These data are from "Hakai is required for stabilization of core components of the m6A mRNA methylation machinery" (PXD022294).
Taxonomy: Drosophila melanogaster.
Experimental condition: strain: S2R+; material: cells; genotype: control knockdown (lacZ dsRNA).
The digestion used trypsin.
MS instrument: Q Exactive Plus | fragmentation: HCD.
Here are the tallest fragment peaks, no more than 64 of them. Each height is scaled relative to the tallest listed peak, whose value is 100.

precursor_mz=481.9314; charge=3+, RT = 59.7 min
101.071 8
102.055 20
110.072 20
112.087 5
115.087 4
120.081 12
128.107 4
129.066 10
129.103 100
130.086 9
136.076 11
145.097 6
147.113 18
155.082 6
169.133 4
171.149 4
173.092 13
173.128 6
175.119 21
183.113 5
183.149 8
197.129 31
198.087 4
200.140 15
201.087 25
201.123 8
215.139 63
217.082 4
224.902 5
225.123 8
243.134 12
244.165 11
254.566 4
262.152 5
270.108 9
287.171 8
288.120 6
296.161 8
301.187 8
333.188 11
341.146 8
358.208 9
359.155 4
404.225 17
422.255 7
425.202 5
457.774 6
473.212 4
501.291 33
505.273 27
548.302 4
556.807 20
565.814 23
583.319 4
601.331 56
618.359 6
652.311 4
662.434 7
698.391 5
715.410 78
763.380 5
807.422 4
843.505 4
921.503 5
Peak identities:
102.055	a1
112.087	Imm-R-NH3
145.097	TA-CO internal
155.082	TA-H2O internal
173.092	TA internal
175.119	y1
200.140	AK internal
201.087	AE internal
215.139	a2
217.082	ES internal
225.123	b2-H2O
243.134	b2
262.152	y2
270.108	AES-H2O internal
287.171	SAK internal
288.120	AES internal
296.161	b3-H2O
333.188	y3
358.208	y7++
359.155	AESA internal
404.225	y4
422.255	y8++
425.202	b4-H2O
457.774	y9++
501.291	y10++
505.273	y5
556.807	y11-H2O++
565.814	y11++
601.331	y12++
618.359	y6
715.410	y7
843.505	y8
921.503	b9-H2O
Potential peptides:
#1 EIAESAKPITAASR 0.99
Elemental formula: C61H106N18O22
Theoretical neutral mass: 1442.7729 Da
Precursor mass error: -0.4 ppm
Explained intensity: 61%
Backbone bonds with an ion: 12 of 13